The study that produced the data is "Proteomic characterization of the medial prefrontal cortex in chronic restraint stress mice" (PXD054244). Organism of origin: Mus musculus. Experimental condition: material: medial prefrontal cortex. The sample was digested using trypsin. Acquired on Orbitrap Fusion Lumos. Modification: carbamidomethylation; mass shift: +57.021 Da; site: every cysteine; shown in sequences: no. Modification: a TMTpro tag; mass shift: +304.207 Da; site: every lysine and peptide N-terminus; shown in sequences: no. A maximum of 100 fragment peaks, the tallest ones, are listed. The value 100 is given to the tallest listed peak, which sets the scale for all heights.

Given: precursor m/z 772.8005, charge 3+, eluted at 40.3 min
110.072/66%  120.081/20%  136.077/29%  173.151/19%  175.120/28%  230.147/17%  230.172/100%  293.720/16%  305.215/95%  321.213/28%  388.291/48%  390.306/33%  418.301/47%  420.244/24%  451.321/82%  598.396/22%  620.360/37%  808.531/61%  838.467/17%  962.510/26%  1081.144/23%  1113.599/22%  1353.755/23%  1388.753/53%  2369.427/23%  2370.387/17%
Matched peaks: y1 (451.32), y2 (598.40), y4 (808.53), b1 (418.30), b3 (620.36), b6 (962.51), a1 (390.31), F immonium (120.08), intact tag (305.22)
Top hit: LSDINDNKPIFK
Probability: 99%
Formula: C87[13C]21H177N19[15N]6O29
Calculated mass: 2315.3671 Da
Precursor error: +5.4 ppm
Intensity explained: 44%
Bonds covered: 6 of 11
Precursor neutral mass: 2315.380 Da
Residues the ladder does not order: S2-D3, I4-D6, N7-K8, P9-I10